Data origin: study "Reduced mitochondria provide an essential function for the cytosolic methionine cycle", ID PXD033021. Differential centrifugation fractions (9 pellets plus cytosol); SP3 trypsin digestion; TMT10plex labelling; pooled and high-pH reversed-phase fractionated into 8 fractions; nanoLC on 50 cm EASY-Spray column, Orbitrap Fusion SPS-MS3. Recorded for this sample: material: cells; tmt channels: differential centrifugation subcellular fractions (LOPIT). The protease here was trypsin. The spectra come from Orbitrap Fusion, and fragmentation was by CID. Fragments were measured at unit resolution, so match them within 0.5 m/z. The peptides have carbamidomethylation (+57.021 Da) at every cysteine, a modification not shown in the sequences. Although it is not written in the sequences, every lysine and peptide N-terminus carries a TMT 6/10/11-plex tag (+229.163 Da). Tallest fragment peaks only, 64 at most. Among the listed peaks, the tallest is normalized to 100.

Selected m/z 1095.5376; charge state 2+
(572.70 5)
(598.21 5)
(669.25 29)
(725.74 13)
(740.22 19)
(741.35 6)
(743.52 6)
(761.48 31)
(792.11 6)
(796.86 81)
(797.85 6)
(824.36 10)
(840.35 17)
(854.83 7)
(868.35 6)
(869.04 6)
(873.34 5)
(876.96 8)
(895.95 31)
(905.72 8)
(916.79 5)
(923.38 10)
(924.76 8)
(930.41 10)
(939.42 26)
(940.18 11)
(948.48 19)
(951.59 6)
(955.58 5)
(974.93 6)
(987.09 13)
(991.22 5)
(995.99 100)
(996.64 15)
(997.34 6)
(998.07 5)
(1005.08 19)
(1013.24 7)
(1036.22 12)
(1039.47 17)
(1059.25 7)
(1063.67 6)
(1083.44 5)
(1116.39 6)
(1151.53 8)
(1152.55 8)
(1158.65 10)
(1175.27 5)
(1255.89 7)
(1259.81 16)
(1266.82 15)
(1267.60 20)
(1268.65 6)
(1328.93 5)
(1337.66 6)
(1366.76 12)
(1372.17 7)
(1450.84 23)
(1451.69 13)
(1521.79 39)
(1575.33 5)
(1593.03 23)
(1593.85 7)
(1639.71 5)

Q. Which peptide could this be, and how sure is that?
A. DGSTSFVDLDALAASESLY
Estimated confidence: 0.99

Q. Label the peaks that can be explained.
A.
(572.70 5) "?"
(598.21 5) "y5"
(669.25 29) "y6"
(725.74 13) "?"
(740.22 19) "y7"
(741.35 6) "y7 13C"
(743.52 6) "?"
(761.48 31) "?"
(792.11 6) "?"
(796.86 81) "?"
(797.85 6) "?"
(824.36 10) "b6"
(840.35 17) "?"
(854.83 7) "?"
(868.35 6) "?"
(869.04 6) "?"
(873.34 5) "?"
(876.96 8) "?"
(895.95 31) "?"
(905.72 8) "?"
(916.79 5) "?"
(923.38 10) "b7"
(924.76 8) "?"
(930.41 10) "?"
(939.42 26) "?"
(940.18 11) "?"
(948.48 19) "?"
(951.59 6) "?"
(955.58 5) "?"
(974.93 6) "?"
(987.09 13) "?"
(991.22 5) "?"
(995.99 100) "?"
(996.64 15) "?"
(997.34 6) "?"
(998.07 5) "?"
(1005.08 19) "?"
(1013.24 7) "?"
(1036.22 12) "?"
(1039.47 17) "y10"
(1059.25 7) "?"
(1063.67 6) "?"
(1083.44 5) "?"
(1116.39 6) "?"
(1151.53 8) "b9"
(1152.55 8) "?"
(1158.65 10) "?"
(1175.27 5) "?"
(1255.89 7) "?"
(1259.81 16) "?"
(1266.82 15) "b10"
(1267.60 20) "y12"
(1268.65 6) "y12 13C"
(1328.93 5) "?"
(1337.66 6) "b11"
(1366.76 12) "y13"
(1372.17 7) "?"
(1450.84 23) "b12"
(1451.69 13) "b12 13C"
(1521.79 39) "b13"
(1575.33 5) "?"
(1593.03 23) "b14"
(1593.85 7) "b14 13C"
(1639.71 5) "?"

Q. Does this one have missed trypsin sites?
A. Zero.

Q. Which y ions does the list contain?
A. y5, y6, y7, y10, y12 and y13.

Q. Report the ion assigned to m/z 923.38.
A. m/z 923.38: b7, the first 7 residues (DGSTSFV), charge 1+.